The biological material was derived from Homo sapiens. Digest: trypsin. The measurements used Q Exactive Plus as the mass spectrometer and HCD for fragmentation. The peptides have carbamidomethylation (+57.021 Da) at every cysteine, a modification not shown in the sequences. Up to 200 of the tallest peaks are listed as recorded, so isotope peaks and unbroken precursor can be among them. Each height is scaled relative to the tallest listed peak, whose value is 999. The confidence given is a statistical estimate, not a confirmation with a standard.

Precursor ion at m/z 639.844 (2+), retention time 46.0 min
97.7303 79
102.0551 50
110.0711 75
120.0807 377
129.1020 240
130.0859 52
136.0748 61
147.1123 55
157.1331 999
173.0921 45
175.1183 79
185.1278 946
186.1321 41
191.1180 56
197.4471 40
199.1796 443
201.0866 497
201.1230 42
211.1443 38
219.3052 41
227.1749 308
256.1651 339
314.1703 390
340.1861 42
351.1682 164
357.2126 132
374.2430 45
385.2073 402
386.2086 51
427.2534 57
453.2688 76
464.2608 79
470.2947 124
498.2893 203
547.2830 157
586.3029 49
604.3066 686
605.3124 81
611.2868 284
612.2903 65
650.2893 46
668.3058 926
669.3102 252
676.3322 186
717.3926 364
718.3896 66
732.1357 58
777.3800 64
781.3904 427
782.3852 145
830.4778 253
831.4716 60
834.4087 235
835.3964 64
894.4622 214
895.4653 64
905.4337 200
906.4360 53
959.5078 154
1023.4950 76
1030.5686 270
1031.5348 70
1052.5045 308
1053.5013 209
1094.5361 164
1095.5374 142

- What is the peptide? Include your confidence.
  ALAELLGPYGM[Oxidation]K
Estimated probability: 0.99
Close rivals: n/a

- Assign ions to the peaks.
  102.0551 [immonium E] | 129.1020 [y1-H2O] | 130.0859 [y1-NH3] | 136.0748 [immonium Y] | 147.1123 [y1] | 157.1331 [a2] | 173.0921 [internal-AE-CO] | 185.1278 [b2] | 186.1321 [b2 M+1] | 199.1796 [internal-LL-CO] | 201.0866 [internal-AE] | 227.1749 [internal-LL] | 256.1651 [b3] | 314.1703 [internal-LAE] | 351.1682 [y3] | 357.2126 [a4] | 385.2073 [b4] | 386.2086 [b4 M+1] | 427.2534 [internal-LAEL] | 470.2947 [a5] | 498.2893 [b5] | 547.2830 [y5-CH4SO] | 604.3066 [y6-CH4SO] | 605.3124 [y6-CH4SO M+1] | 611.2868 [y5] | 612.2903 [y5 M+1] | 668.3058 [y6] | 669.3102 [y6 M+1] | 717.3926 [y7-CH4SO] | 718.3896 [y7-CH4SO M+1] | 781.3904 [y7] | 830.4778 [y8-CH4SO]

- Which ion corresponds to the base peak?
  The peak at m/z 157.1331 is assigned to a2, which represents the first 2 residues (AL), charge 1+, minus CO.

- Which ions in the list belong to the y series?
  y1, y3, y5, y6 and y7.

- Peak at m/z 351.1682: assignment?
  m/z 351.1682, ion y3, the last 3 residues (GMK), charge 1+.